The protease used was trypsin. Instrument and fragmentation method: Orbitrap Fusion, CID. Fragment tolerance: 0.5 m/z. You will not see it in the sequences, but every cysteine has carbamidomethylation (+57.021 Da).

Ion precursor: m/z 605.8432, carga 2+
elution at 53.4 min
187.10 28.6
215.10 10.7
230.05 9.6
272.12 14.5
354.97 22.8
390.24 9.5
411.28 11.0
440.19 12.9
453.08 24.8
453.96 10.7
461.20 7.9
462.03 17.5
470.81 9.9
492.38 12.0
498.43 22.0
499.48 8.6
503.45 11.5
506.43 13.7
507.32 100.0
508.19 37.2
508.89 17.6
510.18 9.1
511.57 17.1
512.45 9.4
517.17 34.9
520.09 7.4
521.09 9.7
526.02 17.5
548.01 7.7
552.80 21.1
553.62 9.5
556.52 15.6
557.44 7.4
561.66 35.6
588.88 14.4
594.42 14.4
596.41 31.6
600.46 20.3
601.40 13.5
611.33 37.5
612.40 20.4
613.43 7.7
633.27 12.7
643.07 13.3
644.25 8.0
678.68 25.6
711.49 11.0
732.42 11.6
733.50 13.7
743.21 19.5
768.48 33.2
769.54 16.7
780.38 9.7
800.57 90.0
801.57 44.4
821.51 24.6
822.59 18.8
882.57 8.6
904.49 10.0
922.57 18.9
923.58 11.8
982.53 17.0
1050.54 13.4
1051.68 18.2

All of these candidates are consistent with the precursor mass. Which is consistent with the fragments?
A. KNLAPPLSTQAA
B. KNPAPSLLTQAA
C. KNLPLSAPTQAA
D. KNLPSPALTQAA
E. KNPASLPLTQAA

Option E. Totals of matched b and y ions: 8 for A, 12 for B, 9 for C, 11 for D and 14 for E.

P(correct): 0.99
Identified fragments: 215.10 -> a2+, 272.12 -> y3-NH3+, 390.24 -> y4+, 411.28 -> b4+, 498.43 -> b5+, 499.48 -> b5+ 13C, 503.45 -> y5+, 561.66 -> b11++, 594.42 -> b6-NH3+, 596.41 -> prec-H2O++, 600.46 -> y6+, 611.33 -> b6+, 800.57 -> y8+, 801.57 -> y8+ 13C, 821.51 -> b8+, 922.57 -> b9+, 923.58 -> b9+ 13C, 1050.54 -> b10+